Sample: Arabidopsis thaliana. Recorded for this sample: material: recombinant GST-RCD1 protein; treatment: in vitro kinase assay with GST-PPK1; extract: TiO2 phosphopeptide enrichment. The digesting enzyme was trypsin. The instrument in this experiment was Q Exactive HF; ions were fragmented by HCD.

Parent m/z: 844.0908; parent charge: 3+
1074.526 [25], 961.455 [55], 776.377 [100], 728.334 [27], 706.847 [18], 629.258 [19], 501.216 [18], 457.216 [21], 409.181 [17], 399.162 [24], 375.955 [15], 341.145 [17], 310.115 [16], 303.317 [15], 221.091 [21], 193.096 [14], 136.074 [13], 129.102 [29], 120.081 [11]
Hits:
1. GYVHGDVKPENFLLGQPSTSQEK 90%
Modifications: none | Molecular formula: C112H172N30O37 | Cleavages seen: 7 of 22 | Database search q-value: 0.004
Annotated peaks: 776.377 -> y7 | 961.455 -> y9 | 129.102 -> y1-H2O | 728.334 -> b7 | 1074.526 -> y10 | 457.216 -> b4 | 221.091 -> b2 | 629.258 -> b6 | 341.145 -> PEN internal | 409.181 -> VHGD internal | 310.115 -> HGD internal | 193.096 -> a2 | 136.074 -> imm(Y) | 120.081 -> imm(F)